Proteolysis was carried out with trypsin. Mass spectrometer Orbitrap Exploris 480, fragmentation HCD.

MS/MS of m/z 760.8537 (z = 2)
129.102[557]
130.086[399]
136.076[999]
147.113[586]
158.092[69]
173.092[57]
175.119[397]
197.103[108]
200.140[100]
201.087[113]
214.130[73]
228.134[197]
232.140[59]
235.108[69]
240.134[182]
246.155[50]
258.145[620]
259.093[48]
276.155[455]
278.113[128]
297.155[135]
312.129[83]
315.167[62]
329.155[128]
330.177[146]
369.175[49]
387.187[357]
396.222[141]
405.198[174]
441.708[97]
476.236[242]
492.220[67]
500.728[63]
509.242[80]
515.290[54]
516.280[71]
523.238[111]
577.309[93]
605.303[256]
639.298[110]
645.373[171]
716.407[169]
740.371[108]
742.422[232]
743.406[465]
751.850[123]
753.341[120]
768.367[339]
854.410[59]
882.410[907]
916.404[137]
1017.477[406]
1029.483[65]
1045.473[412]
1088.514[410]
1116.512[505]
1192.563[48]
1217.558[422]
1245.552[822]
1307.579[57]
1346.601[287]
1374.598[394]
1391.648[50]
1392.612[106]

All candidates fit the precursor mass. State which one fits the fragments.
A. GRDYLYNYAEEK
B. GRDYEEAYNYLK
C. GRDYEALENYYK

Result: A, GRDYLYNYAEEK. Series b and y, matched ions: 21 for A, 8 for B and 8 for C.

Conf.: 99%
Interpreted peaks: 129.102 (y1-H2O), 130.086 (y1-NH3), 136.076 (Y immonium), 147.113 (y1), 173.092 (int(AE-CO)), 197.103 (b2-NH3), 201.087 (int(AE)), 214.130 (b2), 235.108 (int(YA)), 258.145 (y2-H2O), 259.093 (int(EE)), 276.155 (y2), 278.113 (int(YN)), 312.129 (b3-NH3), 329.155 (b3), 387.187 (y3-H2O), 405.198 (y3), 441.708 (b7 2+), 476.236 (y4), 492.220 (b4), 523.238 (b8 2+), 577.309 (a5), 605.303 (b5), 639.298 (y5), 740.371 (a6), 751.850 (precursor-H2O 2+), 753.341 (y6), 768.367 (b6), 854.410 (a7), 882.410 (b7), 916.404 (y7), 1017.477 (a8), 1029.483 (y8), 1045.473 (b8), 1088.514 (a9), 1116.512 (b9), 1217.558 (a10), 1245.552 (b10), 1307.579 (y10), 1346.601 (a11), 1374.598 (b11)